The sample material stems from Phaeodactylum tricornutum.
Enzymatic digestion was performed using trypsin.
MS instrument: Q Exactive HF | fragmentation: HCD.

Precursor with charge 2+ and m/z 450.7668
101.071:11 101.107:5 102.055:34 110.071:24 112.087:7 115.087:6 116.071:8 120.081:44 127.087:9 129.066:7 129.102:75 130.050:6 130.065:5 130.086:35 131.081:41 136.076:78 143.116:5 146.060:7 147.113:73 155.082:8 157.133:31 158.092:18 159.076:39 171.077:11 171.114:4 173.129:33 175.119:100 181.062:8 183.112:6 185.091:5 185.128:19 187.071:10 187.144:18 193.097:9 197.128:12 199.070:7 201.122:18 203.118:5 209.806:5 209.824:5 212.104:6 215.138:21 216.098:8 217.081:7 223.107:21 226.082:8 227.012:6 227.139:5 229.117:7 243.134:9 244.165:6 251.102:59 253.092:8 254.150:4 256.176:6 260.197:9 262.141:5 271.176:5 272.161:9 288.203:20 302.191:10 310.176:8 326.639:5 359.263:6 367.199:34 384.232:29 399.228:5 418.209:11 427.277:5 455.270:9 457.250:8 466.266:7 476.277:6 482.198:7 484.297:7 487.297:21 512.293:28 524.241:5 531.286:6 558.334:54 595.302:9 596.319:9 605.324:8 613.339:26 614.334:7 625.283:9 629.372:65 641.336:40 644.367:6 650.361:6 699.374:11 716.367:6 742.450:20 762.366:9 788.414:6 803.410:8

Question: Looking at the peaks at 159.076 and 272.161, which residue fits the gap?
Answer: A difference of 113.085 is observed; it matches leucine or isoleucine (L/I), residue mass 113.084.

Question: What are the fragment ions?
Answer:
175.12: y1
288.20: y2
487.30: y4
558.33: y5
629.37: y6
742.45: y7
159.08: b2
272.16: b3
158.09: y1-NH3
271.18: y2-NH3
254.15: b3-H2O
131.08: a2
244.17: a3
101.07: imm Q
112.09: imm R-NH3

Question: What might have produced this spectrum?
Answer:
1. SALAAAQLR (very high)

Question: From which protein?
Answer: Uncharacterized protein (PTTT1_LOCUS38480, A0A8J9T9H6), residues 127 to 135.